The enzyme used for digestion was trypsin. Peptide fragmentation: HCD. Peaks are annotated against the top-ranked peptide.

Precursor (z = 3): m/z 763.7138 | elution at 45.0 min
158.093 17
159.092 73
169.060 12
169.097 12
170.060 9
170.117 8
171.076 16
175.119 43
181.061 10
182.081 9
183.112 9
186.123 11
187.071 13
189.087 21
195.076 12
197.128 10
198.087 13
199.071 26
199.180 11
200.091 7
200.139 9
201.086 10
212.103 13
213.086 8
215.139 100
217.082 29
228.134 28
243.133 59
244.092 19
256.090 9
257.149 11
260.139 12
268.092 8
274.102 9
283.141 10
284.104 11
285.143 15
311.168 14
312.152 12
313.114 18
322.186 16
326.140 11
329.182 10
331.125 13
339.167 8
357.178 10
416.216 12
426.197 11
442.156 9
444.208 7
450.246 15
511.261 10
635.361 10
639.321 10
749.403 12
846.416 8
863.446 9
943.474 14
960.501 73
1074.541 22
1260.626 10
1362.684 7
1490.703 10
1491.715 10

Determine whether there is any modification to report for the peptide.
Yes, record carbamidomethylation on K16.

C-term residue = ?
Arginine, R.

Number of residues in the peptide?
The peptide has 19 residues.

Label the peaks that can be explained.
175.119 y1 +R, 322.186 y2 +F, 450.246 y3 +Q, 635.361 y4 +K(cam), 749.403 y5 +N, 863.446 y6 +N, 960.501 y7 +P, 1074.541 y8 +N, 1260.626 y9 +W, 1490.703 y11 +ET, 243.133 b2 +IE, 158.093 y1-NH3, 846.416 y6-NH3, 943.474 y7-NH3, 312.152 b3-H2O, 215.139 a2, 169.060 int(EG-H2O), 187.071 int(EG), 189.087 int(ES-CO), 199.071 int(ES-H2O), 212.103 int(NP), 217.082 int(ES), 228.134 int(GGL), 244.092 int(EGG), 256.090 int(SEG-H2O), 274.102 int(SEG), 331.125 int(SEGG), 357.178 int(EGGL), 511.261 int(PNNK(cam)), 639.321 int(PNNK(cam)Q), 159.092 imm W, 1491.715 y11 iso1

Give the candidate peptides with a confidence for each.
IESEGGLIETWNPNNK(cam)QFR, probability 90%

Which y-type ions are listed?
y1, y2, y3, y4, y5, y6, y7, y8, y9 and y11.

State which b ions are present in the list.
b2.

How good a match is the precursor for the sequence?
Against the calculated m/z of 763.7135, the error is +0.4 ppm.